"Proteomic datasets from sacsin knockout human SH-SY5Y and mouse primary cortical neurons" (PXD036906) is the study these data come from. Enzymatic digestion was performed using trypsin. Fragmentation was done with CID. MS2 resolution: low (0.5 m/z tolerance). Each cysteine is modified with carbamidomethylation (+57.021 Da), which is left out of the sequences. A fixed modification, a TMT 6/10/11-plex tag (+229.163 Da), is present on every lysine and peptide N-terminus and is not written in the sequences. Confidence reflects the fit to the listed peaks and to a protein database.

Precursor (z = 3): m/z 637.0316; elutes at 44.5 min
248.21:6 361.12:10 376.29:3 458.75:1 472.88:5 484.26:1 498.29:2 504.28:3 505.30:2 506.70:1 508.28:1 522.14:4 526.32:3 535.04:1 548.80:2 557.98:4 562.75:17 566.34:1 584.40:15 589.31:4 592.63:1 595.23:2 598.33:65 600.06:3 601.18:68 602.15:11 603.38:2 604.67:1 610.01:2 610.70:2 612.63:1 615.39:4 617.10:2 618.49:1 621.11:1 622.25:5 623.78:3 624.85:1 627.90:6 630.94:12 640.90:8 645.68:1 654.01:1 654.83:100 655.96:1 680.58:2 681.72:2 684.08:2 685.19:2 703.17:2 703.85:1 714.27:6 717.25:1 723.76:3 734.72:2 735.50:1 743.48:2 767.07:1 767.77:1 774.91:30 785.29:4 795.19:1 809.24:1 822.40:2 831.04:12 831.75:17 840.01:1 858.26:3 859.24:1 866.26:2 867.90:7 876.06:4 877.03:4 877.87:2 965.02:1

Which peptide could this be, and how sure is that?
- IVATEDHEALPGAK (99%)

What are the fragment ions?
  376.29 y1
  498.29 b7^2
  504.28 y3
  526.32 y8^2
  562.75 b8^2
  598.33 b9^2
  601.18 y4
  602.15 y4 iso1
  630.94 p-18^3
  654.83 b10^2
  703.17 b11^2
  714.27 y5
  774.91 y13-18^2
  785.29 y6
  858.26 b6
  859.24 b6 iso1

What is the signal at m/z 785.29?
For m/z 785.29, the assignment is y6: the last 6 residues (ALPGAK), charge 1+.

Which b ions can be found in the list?
b6, b7, b8, b9, b10 and b11.

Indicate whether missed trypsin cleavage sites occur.
No, none.